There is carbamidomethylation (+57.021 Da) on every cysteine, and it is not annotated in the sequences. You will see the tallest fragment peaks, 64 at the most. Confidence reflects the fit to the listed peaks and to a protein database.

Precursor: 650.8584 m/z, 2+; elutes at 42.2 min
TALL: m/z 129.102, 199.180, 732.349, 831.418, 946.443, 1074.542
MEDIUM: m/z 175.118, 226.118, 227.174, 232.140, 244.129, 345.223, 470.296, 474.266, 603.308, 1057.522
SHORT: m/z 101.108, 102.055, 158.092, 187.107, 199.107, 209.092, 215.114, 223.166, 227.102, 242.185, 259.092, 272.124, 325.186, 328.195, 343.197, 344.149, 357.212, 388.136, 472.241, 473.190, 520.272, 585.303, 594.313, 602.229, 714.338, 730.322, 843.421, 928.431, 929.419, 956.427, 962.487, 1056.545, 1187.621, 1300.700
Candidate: LIKDVEEEIGR, almost certain
Formula: C56H97N15O20 | Monoisotopic mass: 1299.7034 Da | Precursor error: -0.9 ppm | Explained intensity: 79% | Bond coverage: 10 of 10
Ions assigned: 175.118: y1, 232.140: y2, 345.223: y3, 474.266: y4, 603.308: y5, 732.349: y6, 831.418: y7, 946.443: y8, 1074.542: y9, 1187.621: y10, 594.313: y10²⁺, 227.174: b2, 470.296: b4, 158.092: y1-NH3, 215.114: y2-NH3, 328.195: y3-NH3, 585.303: y5-H2O, 714.338: y6-H2O, 928.431: y8-H2O, 929.419: y8-NH3, 1057.522: y9-NH3, 199.180: a2, 1300.700: precursor, 242.185: int. IK, 244.129: int. KD, 259.092: int. EE, 343.197: int. KDV, 357.212: int. IKD, 388.136: int. EEE, 472.241: int. KDVE, 473.190: int. DVEE, 101.108: immonium K, 102.055: immonium E

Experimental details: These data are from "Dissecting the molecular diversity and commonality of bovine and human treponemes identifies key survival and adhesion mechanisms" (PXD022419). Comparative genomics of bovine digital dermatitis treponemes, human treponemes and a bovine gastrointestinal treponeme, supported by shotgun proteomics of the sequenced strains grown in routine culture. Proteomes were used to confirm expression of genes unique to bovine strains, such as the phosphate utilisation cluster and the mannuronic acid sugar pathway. Conditions of this sample: material: cell pellet. Digestion of the proteins employed trypsin. Measurements were performed with Q Exactive as the instrument.